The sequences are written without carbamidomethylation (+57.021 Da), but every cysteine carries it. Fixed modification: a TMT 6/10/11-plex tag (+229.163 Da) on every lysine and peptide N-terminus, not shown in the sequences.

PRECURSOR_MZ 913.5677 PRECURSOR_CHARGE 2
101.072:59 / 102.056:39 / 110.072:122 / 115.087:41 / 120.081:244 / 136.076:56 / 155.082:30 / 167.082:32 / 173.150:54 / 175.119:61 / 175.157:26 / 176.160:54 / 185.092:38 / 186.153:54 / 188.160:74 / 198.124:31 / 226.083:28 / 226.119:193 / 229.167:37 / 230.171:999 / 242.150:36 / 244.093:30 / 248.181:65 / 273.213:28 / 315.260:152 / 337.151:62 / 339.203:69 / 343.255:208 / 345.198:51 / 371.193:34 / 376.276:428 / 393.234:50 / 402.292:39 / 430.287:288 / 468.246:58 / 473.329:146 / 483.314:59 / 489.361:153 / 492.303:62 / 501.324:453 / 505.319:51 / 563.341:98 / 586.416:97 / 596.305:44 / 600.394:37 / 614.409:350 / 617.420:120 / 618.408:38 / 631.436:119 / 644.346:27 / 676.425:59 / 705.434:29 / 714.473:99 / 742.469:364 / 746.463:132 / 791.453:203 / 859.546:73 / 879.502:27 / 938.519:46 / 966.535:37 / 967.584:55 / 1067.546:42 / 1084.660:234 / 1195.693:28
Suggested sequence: LSALQPQIEQLK [near certain]
Elemental formula: C77[13C]8H146N18[15N]2O23; Precursor mass error: +7.1 ppm; Bond coverage: 10 of 11; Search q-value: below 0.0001; Protein match: Dystrophin (Dmd, P11531); Residues: 882-893
Peak annotations: 376.276 (y1), 489.361 (y2), 617.420 (y3), 746.463 (y4), 859.546 (y5), 1084.660 (y7), 343.255 (b1), 430.287 (b2), 501.324 (b3), 614.409 (b4), 742.469 (b5), 967.584 (b7), 600.394 (y3-NH3), 1195.693 (y8-NH3), 483.314 (b3-H2O), 315.260 (a1), 402.292 (a2), 473.329 (a3), 586.416 (a4), 714.473 (a5), 198.124 (int(QP-CO)), 226.119 (int(QP)), 242.150 (int(LQ)), 339.203 (int(LQP)), 371.193 (int(QIE)), 468.246 (int(PQIE)), 596.305 (int(PQIEQ)), 101.072 (Q immonium), 102.056 (E immonium), 230.171 (intact tag)

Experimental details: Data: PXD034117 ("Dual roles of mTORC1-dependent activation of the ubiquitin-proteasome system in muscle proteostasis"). The sample is from Mus musculus. Conditions of this sample: material: skeletal muscle. For digestion, trypsin was used. MS/MS acquired on Q Exactive HF.